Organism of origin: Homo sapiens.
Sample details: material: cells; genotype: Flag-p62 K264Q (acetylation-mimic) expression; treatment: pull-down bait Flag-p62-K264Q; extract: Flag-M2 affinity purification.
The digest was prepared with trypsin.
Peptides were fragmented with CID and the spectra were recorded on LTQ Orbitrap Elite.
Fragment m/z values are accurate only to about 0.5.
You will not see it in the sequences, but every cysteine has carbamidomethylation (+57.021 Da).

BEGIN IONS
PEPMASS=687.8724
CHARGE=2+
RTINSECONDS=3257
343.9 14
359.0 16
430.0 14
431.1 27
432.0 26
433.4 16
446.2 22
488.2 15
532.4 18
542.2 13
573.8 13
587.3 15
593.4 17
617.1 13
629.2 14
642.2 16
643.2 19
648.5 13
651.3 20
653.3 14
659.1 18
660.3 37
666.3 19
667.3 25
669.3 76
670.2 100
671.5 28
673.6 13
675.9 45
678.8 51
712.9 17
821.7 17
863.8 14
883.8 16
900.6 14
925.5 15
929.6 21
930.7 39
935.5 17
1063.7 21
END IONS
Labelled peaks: 359.0 is y3 +LAR, 446.2 is y4 +S, 593.4 is y5 +F, 821.7 is y7 +DL, 935.5 is y8 +N, 1063.7 is y9 +Q, 532.4 is y9++, 669.3 is b6, 929.6 is b8 +LF, 651.3 is b6-H2O, 678.8 is precursor-H2O++
Rank 1: [Formyl]-LGLQNDLFSLAR [moderate]
Precursor neutral mass: 1373.730 Da